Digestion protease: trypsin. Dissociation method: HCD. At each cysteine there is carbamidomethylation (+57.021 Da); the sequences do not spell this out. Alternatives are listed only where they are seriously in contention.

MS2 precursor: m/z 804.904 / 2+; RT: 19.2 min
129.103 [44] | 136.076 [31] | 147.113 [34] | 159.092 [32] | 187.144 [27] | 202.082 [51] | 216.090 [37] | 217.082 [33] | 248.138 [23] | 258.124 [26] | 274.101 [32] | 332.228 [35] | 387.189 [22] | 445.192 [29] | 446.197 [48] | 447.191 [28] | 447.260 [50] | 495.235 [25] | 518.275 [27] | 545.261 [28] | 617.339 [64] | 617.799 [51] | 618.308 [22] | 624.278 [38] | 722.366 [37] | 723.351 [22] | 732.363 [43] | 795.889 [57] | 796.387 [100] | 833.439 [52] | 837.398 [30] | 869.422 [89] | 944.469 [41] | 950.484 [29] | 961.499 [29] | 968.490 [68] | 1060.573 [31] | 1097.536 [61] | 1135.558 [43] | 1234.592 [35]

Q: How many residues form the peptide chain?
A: Residues: 14.

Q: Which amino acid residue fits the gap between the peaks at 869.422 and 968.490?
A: The match is valine (V): gap 99.068, residue mass 99.068.

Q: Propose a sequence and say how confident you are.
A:
- QFVHEVHDVASNAR (confidence 0.90)

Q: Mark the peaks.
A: {"p-NH3(2+)": 796.387, "y8": 869.422, "y9": 968.490, "y6": 617.339, "y10": 1097.536, "p-H2O(2+)": 795.889, "y11(2+)": 617.799, "SN internal": 202.082, "y7": 732.363, "b5-NH3": 624.278, "b6-H2O": 722.366, "y11": 1234.592, "y9-H2O": 950.484, "b2-H2O": 258.124, "b4-NH3": 495.235, "a2": 248.138, "b6-NH3": 723.351}

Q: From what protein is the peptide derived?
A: cysteine--tRNA ligase (EmuJ_000793800, A0A068Y759), residues 619 to 632.